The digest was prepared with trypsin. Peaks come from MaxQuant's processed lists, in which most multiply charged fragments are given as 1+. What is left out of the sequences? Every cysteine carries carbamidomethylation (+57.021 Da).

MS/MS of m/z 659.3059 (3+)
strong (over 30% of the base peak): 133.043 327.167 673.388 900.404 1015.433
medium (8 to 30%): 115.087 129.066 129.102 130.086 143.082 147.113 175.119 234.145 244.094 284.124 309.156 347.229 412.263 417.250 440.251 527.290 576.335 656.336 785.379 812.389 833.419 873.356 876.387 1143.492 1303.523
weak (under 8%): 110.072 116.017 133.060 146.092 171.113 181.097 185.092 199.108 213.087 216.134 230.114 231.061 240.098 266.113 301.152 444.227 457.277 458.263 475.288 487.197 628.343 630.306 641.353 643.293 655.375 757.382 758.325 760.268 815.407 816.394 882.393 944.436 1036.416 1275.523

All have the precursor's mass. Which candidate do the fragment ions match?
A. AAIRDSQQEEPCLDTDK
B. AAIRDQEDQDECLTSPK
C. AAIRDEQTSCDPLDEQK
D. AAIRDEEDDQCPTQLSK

The answer is D. Matched ions (b and y): 4 for A, 4 for B, 5 for C and 16 for D.

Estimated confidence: 99%
Annotation: 115.087 [a2+], 129.102 [y1-H2O+], 130.086 [y1-NH3+], 133.043 [imm(C(cam))], 143.082 [b2+], 147.113 [y1+], 171.113 [internal-PT-CO], 181.097 [internal-PT-H2O], 199.108 [internal-PT], 216.134 [y2-H2O+], 230.114 [internal-TQ], 231.061 [internal-DD], 234.145 [y2+], 244.094 [internal-DQ], 309.156 [internal-PTQ-H2O], 327.167 [internal-PTQ], 347.229 [y3+], 412.263 [b4+], 440.251 [internal-PTQL], 457.277 [y4-H2O+], 458.263 [y4-NH3+], 475.288 [y4+], 487.197 [internal-QCPT], 527.290 [b5+], 576.335 [y5+], 628.343 [a6+], 655.375 [y6-H2O+], 656.336 [b6+], 673.388 [y6+], 757.382 [a7+], 785.379 [b7+], 815.407 [y7-H2O+], 816.394 [y7-NH3+], 833.419 [y7+], 882.393 [b8-H2O+], 900.404 [b8+], 1015.433 [b9+], 1143.492 [b10+], 1275.523 [a11+], 1303.523 [b11+]